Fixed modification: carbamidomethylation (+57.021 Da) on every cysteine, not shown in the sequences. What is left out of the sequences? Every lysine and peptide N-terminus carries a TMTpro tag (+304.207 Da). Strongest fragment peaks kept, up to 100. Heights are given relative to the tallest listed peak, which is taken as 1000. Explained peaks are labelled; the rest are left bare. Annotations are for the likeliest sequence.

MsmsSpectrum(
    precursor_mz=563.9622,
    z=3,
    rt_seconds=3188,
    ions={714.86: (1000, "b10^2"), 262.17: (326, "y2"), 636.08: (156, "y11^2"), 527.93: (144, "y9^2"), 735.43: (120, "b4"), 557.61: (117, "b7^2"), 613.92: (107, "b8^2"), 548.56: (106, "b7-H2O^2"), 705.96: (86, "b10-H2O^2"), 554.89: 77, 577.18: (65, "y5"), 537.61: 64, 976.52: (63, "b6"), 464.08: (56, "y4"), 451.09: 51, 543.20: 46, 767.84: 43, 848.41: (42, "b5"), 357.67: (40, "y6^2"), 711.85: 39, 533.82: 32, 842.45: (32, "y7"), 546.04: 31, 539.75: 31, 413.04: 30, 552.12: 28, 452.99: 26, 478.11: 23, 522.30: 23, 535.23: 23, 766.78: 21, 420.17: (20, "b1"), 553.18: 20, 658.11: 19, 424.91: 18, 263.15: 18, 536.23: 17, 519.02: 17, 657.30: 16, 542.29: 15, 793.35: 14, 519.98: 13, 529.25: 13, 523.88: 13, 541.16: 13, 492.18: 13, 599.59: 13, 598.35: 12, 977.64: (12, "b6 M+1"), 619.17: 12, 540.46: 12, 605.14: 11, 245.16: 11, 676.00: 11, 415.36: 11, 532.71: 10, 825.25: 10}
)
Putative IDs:
* DTDVLQHLSDSR (very strong, 99%)
Modified residues: only the fixed ones
Molecular formula: C64[13C]7H117N19[15N]2O26
Calculated monoisotopic mass: 1688.8654 Da
Mass error: -0.4 ppm
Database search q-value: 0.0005
Species: Homo sapiens
Observed mass: 1688.865 Da
Order taken from the database: T2-D3, S9-D10, S11-R12

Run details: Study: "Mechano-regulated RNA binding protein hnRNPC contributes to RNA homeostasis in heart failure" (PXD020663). Taxon: Homo sapiens. Digestion: trypsin. Instrument used: Orbitrap Fusion Lumos. Fragmentation used: CID. Low-resolution MS/MS; allow 0.5 m/z on fragment masses.